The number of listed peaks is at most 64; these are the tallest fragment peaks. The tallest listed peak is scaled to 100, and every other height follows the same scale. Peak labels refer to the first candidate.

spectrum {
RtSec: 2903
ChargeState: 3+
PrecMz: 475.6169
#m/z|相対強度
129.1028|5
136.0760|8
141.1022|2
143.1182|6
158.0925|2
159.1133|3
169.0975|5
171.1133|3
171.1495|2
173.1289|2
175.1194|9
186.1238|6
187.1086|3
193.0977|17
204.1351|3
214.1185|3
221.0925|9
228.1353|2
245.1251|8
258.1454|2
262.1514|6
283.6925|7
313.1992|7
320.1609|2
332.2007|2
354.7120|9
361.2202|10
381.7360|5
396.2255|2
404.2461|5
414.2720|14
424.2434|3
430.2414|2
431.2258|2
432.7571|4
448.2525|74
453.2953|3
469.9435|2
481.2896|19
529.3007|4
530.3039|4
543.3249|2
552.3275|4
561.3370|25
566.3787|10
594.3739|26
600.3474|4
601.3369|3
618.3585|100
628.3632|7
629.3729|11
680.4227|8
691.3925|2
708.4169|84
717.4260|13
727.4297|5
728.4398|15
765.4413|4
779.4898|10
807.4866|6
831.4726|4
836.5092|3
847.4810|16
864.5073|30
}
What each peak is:
- y1 +R, 175.1194
- y2 +S, 262.1514
- y3 +V, 361.2202
- y4 +S, 448.2525
- y5 +I, 561.3370
- y6 +G, 618.3585
- y7 +V, 717.4260
- y8 +N, 831.4726
- b3 +GVR, 313.1992
- b5 +PA, 481.2896
- b6 +I, 594.3739
- b7 +N, 708.4169
- b7 2+, 354.7120
- b8 +V, 807.4866
- b8 2+, 404.2461
- b9 +G, 864.5073
- b9 2+, 432.7571
- y1-NH3, 158.0925
- y2-NH3, 245.1251
- y4-H2O, 430.2414
- y4-NH3, 431.2258
- y5-H2O, 543.3249
- y6-H2O, 600.3474
- y6-NH3, 601.3369
- b7-NH3, 691.3925
- b9-NH3, 847.4810
- b9-NH3 2+, 424.2434
- a2, 129.1028
- a5, 453.2953
- a6, 566.3787
- a7, 680.4227
- a8, 779.4898
- a9, 836.5092
- p-NH3 3+, 469.9435
- internal PA-CO, 141.1022
- internal GI-CO, 143.1182
- internal SV-CO, 159.1133
- internal PA, 169.0975
- internal GI, 171.1133
- internal NV-CO, 186.1238
- internal SV, 187.1086
- internal NV, 214.1185
- internal IN, 228.1353
- internal GIS, 258.1454
- internal PAIN, 396.2255
Putative IDs:
1) GVRPAINVGISVSR [secure, 99%]
Formula: C61H109N21O18
Calculated mass: 1423.8259 Da
Mass error: +2.0 ppm
Measured neutral mass: 1423.829 Da

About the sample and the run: Protein cleavage by trypsin. Measured on Q Exactive (HCD).